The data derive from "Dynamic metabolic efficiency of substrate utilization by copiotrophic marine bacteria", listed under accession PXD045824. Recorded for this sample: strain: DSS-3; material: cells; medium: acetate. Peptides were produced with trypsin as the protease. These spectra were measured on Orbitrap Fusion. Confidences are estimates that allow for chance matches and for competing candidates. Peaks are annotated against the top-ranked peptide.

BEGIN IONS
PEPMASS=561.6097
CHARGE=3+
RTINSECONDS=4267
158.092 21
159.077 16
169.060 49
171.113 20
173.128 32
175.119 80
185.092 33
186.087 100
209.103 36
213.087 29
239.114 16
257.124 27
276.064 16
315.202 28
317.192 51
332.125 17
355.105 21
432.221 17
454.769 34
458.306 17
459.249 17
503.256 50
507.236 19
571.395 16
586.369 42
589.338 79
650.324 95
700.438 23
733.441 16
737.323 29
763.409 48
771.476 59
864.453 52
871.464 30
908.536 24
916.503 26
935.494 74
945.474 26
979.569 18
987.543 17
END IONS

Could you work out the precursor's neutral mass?
The m/z less the proton mass (1.00728), all multiplied by 3, is 1681.807 Da.

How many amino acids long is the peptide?
It has 15 residues.

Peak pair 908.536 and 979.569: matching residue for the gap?
A difference of 71.033 is observed; it matches alanine (A), residue mass 71.037.

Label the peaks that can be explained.
175.119 -> y1; 589.338 -> y11++; 771.476 -> y7; 454.769 -> y8++; 213.087 -> b2-H2O; 908.536 -> y8; 700.438 -> y6; 158.092 -> y1-NH3; 979.569 -> y9; 458.306 -> y4; 571.395 -> y5

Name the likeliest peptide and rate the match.
#1 ETC[+57.0215]DPTAHAEIVALR, 99%
Probable co-eluting peptide: GQATLFADAAR/2 at m/z 560.79, with 186.087 -> b2; 257.124 -> b3; 317.192 -> y3; 432.221 -> y4; 503.256 -> y5; 650.324 -> y6; 763.409 -> y7; 864.453 -> y8; 935.494 -> y9